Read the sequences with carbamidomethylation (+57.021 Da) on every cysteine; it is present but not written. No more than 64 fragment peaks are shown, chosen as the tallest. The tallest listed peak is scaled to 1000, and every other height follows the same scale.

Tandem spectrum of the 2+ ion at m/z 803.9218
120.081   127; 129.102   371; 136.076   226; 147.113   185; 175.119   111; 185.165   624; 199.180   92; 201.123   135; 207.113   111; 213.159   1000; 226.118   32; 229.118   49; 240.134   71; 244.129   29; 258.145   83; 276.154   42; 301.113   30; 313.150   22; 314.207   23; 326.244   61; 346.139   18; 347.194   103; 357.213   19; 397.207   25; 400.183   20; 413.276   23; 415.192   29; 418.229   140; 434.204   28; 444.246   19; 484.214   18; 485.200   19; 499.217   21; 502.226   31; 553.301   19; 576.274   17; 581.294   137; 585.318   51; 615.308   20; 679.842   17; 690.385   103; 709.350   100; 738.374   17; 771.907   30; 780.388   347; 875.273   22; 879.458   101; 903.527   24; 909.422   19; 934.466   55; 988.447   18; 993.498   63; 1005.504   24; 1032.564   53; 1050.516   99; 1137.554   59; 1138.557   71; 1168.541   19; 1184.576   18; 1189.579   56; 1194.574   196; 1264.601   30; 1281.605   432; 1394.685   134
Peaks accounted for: 147.113 = y1, 276.154 = y2, 347.194 = y3, 418.229 = y4, 581.294 = y5, 709.350 = y6, 780.388 = y7, 879.458 = y8, 993.498 = y9, 1050.516 = y10, 1137.554 = y11, 1194.574 = y12, 1281.605 = y13, 1394.685 = y14, 213.159 = b2, 326.244 = b3, 413.276 = b4, 129.102 = y1-H2O, 258.145 = y2-H2O, 185.165 = a2, 201.123 = int. IS, 314.207 = int. LIS, 434.204 = int. AQYA, 136.076 = imm(Y), 1138.557 = y11 isotope
Interpretation: VLISGSGNVAQYAAEK
Assignment confidence: 90%
Chemical formula: C70H115N19O24; Calculated monoisotopic mass: 1605.8362 Da; Mass error: -4.5 ppm; Stretches of unproven order: V1-L2

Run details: Proteins were digested with trypsin. The mass spectrometer was Q Exactive HF.